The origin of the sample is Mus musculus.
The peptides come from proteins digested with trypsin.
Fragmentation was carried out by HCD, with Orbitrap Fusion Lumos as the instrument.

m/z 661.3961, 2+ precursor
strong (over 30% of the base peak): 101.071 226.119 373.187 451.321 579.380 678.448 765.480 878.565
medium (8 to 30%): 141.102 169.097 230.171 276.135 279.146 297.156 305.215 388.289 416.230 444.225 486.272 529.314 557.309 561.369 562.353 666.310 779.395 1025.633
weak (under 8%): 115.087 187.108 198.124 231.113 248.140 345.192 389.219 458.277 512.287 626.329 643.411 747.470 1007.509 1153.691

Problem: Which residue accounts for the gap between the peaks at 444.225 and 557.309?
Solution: The two peaks differ by 113.084; this matches leucine or isoleucine (L/I), residue mass 113.084.

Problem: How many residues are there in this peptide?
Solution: Number of residues: 9.

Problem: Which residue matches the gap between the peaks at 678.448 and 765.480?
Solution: A residue mass of 87.032, that of serine (S), matches the observed gap of 87.032.

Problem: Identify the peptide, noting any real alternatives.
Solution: IC[+57.0215]VALSRAK[+304.2071] (0.90)

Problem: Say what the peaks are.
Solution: y1 = 451.32; y3 = 678.45; y4 = 765.48; y5 = 878.57; b3 = 373.19; b4 = 444.23; b5 = 557.31; y4-H2O = 747.47; b6-H2O = 626.33; a3 = 345.19; a4 = 416.23; a5 = 529.31

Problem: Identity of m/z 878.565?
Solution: The peak at m/z 878.565 is the ion y5, which here means the last 5 residues (LSRAK), charge 1+.

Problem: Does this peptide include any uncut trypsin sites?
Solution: After R7; 1 in total.

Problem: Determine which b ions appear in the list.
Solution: b3, b4 and b5.